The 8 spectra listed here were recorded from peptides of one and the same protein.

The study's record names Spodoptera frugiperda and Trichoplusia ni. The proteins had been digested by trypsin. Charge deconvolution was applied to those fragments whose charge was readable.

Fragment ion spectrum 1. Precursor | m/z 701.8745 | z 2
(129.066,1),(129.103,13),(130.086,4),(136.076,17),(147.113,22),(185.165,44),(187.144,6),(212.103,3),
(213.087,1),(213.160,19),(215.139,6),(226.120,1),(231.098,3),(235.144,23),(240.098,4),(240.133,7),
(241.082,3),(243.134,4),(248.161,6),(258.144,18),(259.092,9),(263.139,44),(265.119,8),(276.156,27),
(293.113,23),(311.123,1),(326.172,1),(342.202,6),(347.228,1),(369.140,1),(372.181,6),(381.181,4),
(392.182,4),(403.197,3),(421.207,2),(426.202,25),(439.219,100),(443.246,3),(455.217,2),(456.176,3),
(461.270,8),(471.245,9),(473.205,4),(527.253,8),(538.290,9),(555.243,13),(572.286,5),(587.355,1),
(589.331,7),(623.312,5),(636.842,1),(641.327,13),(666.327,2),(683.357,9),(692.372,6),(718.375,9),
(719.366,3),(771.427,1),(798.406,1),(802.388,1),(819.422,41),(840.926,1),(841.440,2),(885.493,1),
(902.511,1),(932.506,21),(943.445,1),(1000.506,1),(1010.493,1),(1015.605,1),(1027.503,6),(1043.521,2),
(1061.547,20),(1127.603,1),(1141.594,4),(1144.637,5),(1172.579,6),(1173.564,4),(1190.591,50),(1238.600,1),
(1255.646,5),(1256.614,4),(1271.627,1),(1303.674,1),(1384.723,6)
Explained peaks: 129.103 (y1-H2O), 130.086 (y1-NH3), 147.113 (y1), 185.165 (a2), 213.160 (b2), 248.161 (y2), 342.202 (b3), 347.228 (y3), 461.270 (y4), 471.245 (b4), 589.331 (y5), 718.375 (y6), 802.388 (y7-NH3), 819.422 (y7), 932.506 (y8), 1061.547 (y9), 1172.579 (y10-H2O), 1173.564 (y10-NH3), 1190.591 (y10), 1303.674 (y11)
Proposed sequence: VIEEITEQNVTK (prob. 99%)

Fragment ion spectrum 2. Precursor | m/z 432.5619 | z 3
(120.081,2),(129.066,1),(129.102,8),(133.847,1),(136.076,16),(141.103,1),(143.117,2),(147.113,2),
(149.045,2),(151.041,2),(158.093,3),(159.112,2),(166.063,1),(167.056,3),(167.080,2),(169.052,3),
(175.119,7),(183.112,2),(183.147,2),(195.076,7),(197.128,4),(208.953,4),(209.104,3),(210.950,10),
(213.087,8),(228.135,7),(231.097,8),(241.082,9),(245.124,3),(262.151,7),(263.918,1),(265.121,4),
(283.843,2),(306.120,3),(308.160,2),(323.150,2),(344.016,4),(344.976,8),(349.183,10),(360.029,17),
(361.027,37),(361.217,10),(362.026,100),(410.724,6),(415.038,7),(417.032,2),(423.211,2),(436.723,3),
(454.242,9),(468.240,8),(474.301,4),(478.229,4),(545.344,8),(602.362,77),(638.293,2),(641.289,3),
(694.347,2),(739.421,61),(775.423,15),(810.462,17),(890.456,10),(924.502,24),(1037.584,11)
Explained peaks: 129.066 (internal-GA), 158.093 (y1-NH3), 175.119 (y1), 209.104 (internal-AH), 228.135 (internal-LN), 231.097 (a2), 241.082 (b2-H2O), 245.124 (y2-NH3), 262.151 (y2), 361.217 (y3), 454.242 (y9-NH3^2), 474.301 (y4), 545.344 (y5), 602.362 (y6), 739.421 (y7), 810.462 (y8), 924.502 (y9), 1037.584 (y10)
Proposed sequence: EELNAHGALVSR (prob. 99%)

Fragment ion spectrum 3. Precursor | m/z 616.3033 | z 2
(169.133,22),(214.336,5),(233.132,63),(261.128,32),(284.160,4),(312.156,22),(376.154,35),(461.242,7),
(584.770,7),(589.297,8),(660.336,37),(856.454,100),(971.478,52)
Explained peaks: 233.132 (a2), 261.128 (b2), 312.156 (b3-CH4SO), 376.154 (b3), 461.242 (y4), 589.297 (y5), 660.336 (y6), 856.454 (y8), 971.478 (y9)
Proposed sequence: M[+15.9949]IDPVAQDQAK (prob. 99%)

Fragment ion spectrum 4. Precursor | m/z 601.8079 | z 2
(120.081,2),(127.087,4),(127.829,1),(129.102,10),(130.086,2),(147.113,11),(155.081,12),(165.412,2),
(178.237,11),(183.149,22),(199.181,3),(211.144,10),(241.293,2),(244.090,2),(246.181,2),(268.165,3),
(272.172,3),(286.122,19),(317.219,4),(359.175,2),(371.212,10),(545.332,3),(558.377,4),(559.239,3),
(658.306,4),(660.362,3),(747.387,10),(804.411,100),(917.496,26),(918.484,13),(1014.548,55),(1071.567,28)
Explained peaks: 127.087 (internal-GP-CO), 129.102 (y1-H2O), 130.086 (y1-NH3), 147.113 (y1), 155.081 (internal-GP), 183.149 (internal-PL-CO), 211.144 (internal-PL), 246.181 (y2), 268.165 (internal-GPL), 286.122 (b3), 317.219 (y3), 545.332 (y5), 660.362 (y6), 747.387 (y7), 804.411 (y8), 917.496 (y9), 1014.548 (y10), 1071.567 (y11)
Proposed sequence: MGPLGSDIDAVK (prob. 99%)

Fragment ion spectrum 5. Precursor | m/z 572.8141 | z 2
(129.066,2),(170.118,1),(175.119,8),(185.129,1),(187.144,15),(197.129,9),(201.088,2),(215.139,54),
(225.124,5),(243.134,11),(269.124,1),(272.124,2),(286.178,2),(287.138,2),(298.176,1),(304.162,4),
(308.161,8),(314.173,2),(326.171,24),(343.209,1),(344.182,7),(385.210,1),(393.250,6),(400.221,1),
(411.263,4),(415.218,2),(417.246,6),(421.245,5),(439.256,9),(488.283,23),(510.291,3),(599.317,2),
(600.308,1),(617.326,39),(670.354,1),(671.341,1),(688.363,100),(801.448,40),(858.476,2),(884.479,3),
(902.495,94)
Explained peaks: 175.119 (y1), 185.129 (internal-LA), 201.088 (internal-AE), 215.139 (a2), 225.124 (b2-H2O), 243.134 (b2), 272.124 (internal-AEA), 286.178 (internal-TLA), 287.138 (y2-NH3), 304.162 (y2), 314.173 (internal-LAE), 326.171 (b3-H2O), 344.182 (b3), 385.210 (internal-LAEA), 400.221 (y3-NH3), 415.218 (internal-TLAE), 417.246 (y3), 439.256 (b4-H2O), 488.283 (y4), 510.291 (b5-H2O), 599.317 (y5-H2O), 617.326 (y5), 670.354 (y6-H2O), 671.341 (y6-NH3), 688.363 (y6), 801.448 (y7), 884.479 (y8-H2O), 902.495 (y8)
Proposed sequence: EITLAEAIER (prob. 99%)

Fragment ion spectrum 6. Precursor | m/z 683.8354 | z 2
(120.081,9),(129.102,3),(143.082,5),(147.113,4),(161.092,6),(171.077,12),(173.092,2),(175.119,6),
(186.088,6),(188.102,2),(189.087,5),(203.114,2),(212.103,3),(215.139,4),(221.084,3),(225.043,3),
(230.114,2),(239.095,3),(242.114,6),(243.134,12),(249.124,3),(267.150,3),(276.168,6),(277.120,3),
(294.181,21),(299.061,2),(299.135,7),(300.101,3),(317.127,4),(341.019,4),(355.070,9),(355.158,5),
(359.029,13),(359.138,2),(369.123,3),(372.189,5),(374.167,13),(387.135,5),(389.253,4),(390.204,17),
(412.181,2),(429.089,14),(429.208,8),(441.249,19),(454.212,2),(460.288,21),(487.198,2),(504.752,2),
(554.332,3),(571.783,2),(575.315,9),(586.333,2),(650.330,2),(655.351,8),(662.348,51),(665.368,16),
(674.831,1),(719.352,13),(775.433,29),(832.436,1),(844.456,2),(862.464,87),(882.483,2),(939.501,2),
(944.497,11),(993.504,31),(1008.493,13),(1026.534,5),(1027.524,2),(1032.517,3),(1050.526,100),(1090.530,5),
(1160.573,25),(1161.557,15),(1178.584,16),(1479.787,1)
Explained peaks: 161.092 (a2), 171.077 (b2-H2O), 175.119 (y1), 186.088 (internal-QG), 189.087 (b2), 212.103 (internal-TQ-H2O), 215.139 (internal-LT), 230.114 (internal-TQ), 276.168 (y2), 299.135 (b3-H2O), 317.127 (internal-QGM), 374.167 (b4), 389.253 (y3), 460.288 (y4), 487.198 (b5-H2O), 575.315 (y5), 662.348 (y6), 674.831 (p-H2O^2), 775.433 (y7), 844.456 (y8-H2O), 862.464 (y8), 993.504 (y9), 1032.517 (y10-H2O), 1050.526 (y10), 1160.573 (y11-H2O), 1161.557 (y11-NH3), 1178.584 (y11)
Proposed sequence: STQGMSISDALTR (prob. 99%)

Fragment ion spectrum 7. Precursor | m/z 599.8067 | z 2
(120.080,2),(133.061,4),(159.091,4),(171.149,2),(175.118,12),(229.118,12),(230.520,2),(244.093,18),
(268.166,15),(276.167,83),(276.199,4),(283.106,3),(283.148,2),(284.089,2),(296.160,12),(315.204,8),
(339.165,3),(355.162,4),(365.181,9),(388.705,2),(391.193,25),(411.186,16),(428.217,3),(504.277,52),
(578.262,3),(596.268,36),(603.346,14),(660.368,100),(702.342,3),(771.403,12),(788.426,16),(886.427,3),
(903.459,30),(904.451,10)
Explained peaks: 175.118 (y1), 229.118 (internal-ID), 244.093 (internal-DQ), 268.166 (a3), 276.167 (y2), 296.160 (b3), 391.193 (y3), 411.186 (b4), 428.217 (internal-AIDQ), 504.277 (y4), 578.262 (b6-H2O), 596.268 (b6), 603.346 (y5), 660.368 (y6), 771.403 (y7-NH3), 788.426 (y7), 886.427 (y8-NH3), 903.459 (y8)
Proposed sequence: [-17.0265]-QAIDQGVIDTR (prob. 99%)

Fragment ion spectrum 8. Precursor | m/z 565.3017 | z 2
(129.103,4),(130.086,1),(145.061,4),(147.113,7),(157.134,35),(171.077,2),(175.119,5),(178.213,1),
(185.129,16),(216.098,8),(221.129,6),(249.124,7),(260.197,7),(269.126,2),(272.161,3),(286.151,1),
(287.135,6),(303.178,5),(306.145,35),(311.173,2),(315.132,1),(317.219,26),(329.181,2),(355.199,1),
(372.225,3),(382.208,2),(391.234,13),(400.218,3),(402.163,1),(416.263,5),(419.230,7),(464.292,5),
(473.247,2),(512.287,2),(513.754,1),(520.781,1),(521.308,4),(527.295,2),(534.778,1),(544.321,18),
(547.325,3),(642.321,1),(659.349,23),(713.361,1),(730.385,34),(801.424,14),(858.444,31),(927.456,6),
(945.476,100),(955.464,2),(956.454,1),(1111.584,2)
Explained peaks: 145.061 (internal-SG), 157.134 (a2), 175.119 (y1), 185.129 (b2), 216.098 (internal-SGA), 272.161 (b3), 286.151 (y2-NH3), 287.135 (internal-SGAA), 303.178 (y2), 311.173 (b4-H2O), 315.132 (internal-ADQ), 329.181 (b4), 372.225 (a5), 382.208 (b5-H2O), 400.218 (b5), 416.263 (y3), 473.247 (y9^2), 520.781 (y10-H2O^2), 527.295 (y4-NH3), 544.321 (y4), 642.321 (y5-NH3), 659.349 (y5), 713.361 (y6-NH3), 730.385 (y6), 801.424 (y7), 858.444 (y8), 945.476 (y9)
Proposed sequence: ALSGAADQLQR (prob. 99%)

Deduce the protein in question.
Uncharacterized protein LOC113494126 isoform X1 (LOC113494126, A0A7E5VIJ3, Trichoplusia ni).